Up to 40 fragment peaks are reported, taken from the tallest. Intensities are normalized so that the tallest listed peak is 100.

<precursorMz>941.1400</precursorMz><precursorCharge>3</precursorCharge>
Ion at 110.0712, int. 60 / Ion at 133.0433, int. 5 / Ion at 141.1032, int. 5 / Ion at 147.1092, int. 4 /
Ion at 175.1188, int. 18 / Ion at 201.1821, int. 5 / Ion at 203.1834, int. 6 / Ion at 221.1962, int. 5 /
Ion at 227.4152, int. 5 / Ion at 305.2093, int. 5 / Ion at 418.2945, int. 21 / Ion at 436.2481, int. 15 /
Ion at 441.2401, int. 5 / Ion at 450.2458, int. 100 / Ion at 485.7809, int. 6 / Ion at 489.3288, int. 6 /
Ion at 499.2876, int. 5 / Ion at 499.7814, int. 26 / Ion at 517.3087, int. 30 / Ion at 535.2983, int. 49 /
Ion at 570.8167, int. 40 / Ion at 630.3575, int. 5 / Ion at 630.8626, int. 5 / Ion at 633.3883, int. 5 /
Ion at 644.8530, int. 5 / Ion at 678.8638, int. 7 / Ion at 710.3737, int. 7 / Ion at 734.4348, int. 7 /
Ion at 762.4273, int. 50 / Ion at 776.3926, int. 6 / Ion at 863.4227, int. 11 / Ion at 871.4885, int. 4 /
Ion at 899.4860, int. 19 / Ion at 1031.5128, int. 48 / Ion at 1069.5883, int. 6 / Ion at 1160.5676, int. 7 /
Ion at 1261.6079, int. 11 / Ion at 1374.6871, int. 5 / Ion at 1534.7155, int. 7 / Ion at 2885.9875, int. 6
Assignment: [iTRAQ8plex]-LASGEHVAAFC[Carbamidomethyl]LTEPASGSDAASIR, probability 0.99
PTMs: an iTRAQ 8-plex tag on the N-terminus and carbamidomethylation on C11
Theoretical neutral mass: 2820.4019 Da
Explained intensity: 85%
Bond coverage: 17 of 24
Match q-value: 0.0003
Fragment assignments:
Ion at 110.0712, int. 60 H immonium / Ion at 133.0433, int. 5 C(cam) immonium / Ion at 141.1032, int. 5 none / Ion at 147.1092, int. 4 none /
Ion at 175.1188, int. 18 y1 / Ion at 201.1821, int. 5 none / Ion at 203.1834, int. 6 none / Ion at 221.1962, int. 5 none /
Ion at 227.4152, int. 5 none / Ion at 305.2093, int. 5 none / Ion at 418.2945, int. 21 b1 / Ion at 436.2481, int. 15 none /
Ion at 441.2401, int. 5 b6-H2O 2+ / Ion at 450.2458, int. 100 b6 2+ / Ion at 485.7809, int. 6 none / Ion at 489.3288, int. 6 b2 /
Ion at 499.2876, int. 5 none / Ion at 499.7814, int. 26 b7 2+ / Ion at 517.3087, int. 30 y5 / Ion at 535.2983, int. 49 b8 2+ /
Ion at 570.8167, int. 40 b9 2+ / Ion at 630.3575, int. 5 none / Ion at 630.8626, int. 5 none / Ion at 633.3883, int. 5 b4 /
Ion at 644.8530, int. 5 none / Ion at 678.8638, int. 7 none / Ion at 710.3737, int. 7 none / Ion at 734.4348, int. 7 a5 /
Ion at 762.4273, int. 50 b5 / Ion at 776.3926, int. 6 y8 / Ion at 863.4227, int. 11 y9 / Ion at 871.4885, int. 4 a6 /
Ion at 899.4860, int. 19 b6 / Ion at 1031.5128, int. 48 y11 / Ion at 1069.5883, int. 6 b8 / Ion at 1160.5676, int. 7 y12 /
Ion at 1261.6079, int. 11 y13 / Ion at 1374.6871, int. 5 y14 / Ion at 1534.7155, int. 7 y15 / Ion at 2885.9875, int. 6 none

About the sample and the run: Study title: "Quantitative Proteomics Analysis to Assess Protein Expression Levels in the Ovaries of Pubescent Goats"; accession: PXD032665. Species: Capra hircus. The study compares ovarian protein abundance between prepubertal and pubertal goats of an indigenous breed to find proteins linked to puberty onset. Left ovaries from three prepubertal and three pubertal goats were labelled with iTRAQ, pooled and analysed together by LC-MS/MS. Sample conditions: strain: Anhui white goat; material: ovary; itraq mix: prepubertal and pubertal ovaries. The sample was digested using trypsin. Instrument of acquisition: Q Exactive HF.